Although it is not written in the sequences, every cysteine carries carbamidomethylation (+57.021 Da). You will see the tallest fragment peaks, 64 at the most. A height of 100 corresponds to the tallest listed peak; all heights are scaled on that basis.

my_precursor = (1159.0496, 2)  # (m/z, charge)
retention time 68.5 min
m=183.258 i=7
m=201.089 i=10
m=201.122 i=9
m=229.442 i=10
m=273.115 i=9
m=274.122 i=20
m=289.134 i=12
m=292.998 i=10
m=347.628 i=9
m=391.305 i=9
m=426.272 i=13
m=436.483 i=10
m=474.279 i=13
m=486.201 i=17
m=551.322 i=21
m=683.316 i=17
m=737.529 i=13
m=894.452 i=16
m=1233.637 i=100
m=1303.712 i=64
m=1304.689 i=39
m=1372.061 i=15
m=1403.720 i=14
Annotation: 201.089 b2+; 551.322 y4+; 894.452 y7+; 1233.637 y10+; 1403.720 y12+
Possible sequences:
1) EASNSFYDAVPEIVEDYLQK | probable
Mods: none
Calculated mass: 2316.0798 Da
Precursor mass error: +2.1 ppm
Bond coverage: 5 of 19
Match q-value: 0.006
Species: Pseudoramibacter alactolyticus
Measured neutral mass: 2316.085 Da

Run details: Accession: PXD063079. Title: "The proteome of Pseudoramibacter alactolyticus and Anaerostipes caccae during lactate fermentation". Species in the dataset: Anaerostipes caccae and Pseudoramibacter alactolyticus. The proteins had been digested by trypsin. MS/MS on Q Exactive, fragmentation by HCD.